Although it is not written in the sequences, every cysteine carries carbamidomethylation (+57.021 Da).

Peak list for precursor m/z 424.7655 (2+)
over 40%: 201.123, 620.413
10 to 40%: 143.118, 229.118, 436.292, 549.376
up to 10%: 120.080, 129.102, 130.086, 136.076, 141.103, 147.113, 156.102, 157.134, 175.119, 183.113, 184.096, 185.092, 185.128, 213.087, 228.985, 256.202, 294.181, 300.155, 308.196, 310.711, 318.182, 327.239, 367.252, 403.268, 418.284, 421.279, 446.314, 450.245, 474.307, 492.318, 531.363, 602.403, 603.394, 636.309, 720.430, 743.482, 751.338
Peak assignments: 120.080 -> immonium F, 129.102 -> y1-H2O+, 130.086 -> y1-NH3+, 147.113 -> y1+, 157.134 -> int. LA-CO, 185.128 -> int. LA, 201.123 -> a2+, 229.118 -> b2+, 256.202 -> int. LK(+14.02), 294.181 -> y2+, 300.155 -> b3+, 310.711 -> y5++, 327.239 -> int. ALK(+14.02), 367.252 -> y6++, 403.268 -> int. LK(+14.02)F, 418.284 -> y3-H2O+, 436.292 -> y3+, 474.307 -> int. ALK(+14.02)F, 531.363 -> y4-H2O+, 549.376 -> y4+, 620.413 -> y5+
Candidate: DLALK(+14.02)FK (prob. 85%)
PTMs: methylation on K5
Molecular formula: C41H69N9O10
Intensity explained: 75%
Bond coverage: 6 of 6
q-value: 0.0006

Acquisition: Sample details: organism: Metallosphaera javensis; material: whole cells; treatment: none (host monoculture). Peptides were produced with trypsin as the protease. Instrument and fragmentation method: Orbitrap Exploris 480, HCD.